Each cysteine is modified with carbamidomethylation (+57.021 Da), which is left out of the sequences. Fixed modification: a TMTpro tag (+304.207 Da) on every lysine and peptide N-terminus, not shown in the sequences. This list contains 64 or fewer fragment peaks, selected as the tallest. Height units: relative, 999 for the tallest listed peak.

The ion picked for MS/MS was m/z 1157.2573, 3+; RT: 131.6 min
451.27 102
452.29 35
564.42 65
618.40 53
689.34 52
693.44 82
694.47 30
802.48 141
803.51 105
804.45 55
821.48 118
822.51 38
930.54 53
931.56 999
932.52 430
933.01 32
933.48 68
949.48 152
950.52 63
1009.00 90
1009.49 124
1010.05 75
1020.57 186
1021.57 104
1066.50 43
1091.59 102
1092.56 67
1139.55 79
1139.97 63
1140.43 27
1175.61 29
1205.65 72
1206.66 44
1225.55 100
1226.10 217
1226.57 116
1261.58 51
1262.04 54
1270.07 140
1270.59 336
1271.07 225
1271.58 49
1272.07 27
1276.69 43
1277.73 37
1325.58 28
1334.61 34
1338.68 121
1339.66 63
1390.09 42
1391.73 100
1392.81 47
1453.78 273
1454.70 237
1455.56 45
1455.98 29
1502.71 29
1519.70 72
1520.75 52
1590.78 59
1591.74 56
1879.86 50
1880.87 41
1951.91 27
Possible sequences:
  ALEALEPM(ox)YDPDTLAQDANAAQQELK, 99%
Mods: oxidation on M8
Molecular formula: C138[13C]14H243N33[15N]4O52S
Monoisotopic mass: 3468.7580 Da
Observed mass: 3468.750 Da
Peaks accounted for:
mz,ion
931.56,b6
932.52,b6 isotope
1270.59,y20(2+)
1453.78,b10 or b24(2+)
1020.57,y6
949.48,y5
802.48,b5
1009.49,y16(2+)
1338.68,b9
821.48,y4
1021.57,y6 isotope
451.27,y1
1091.59,y7
1391.73,y10
1225.55,b20(2+)
693.44,y3
1205.65,y8
1519.70,y11
1092.56,y7 isotope
564.42,y2
950.52,y5 isotope
1339.66,b9 isotope
1590.78,y12
1591.74,y12 isotope
618.40,b3
689.34,b4
1520.75,y11 isotope
1879.86,b14
1392.81,y10 isotope
1206.66,y8 isotope
1276.69,y9
1066.50,y17(2+)
1880.87,b14 isotope
822.51,y4 isotope
1277.73,y9 isotope
452.29,y1 isotope
1334.61,y21(2+)
694.47,y3 isotope
1175.61,b8
1502.71,y11-NH3

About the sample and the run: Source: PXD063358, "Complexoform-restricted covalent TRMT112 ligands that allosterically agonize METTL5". The sample originates from Homo sapiens. Chemical proteomic (activity-based protein profiling) study of bicyclopyrrolidine acrylamide stereoprobes to find proteins they engage stereoselectively in human cancer cells, leading to a TRMT112 ligand that acts only in the METTL5 complex. These runs are fractions of one TMT multiplex from protein-directed ABPP in Ramos cells pretreated with non-alkyne competitors or DMSO and then with stereomatched alkyne probes. Protease: trypsin. Peptide fragmentation: CID. Fragment tolerance: 0.5 m/z.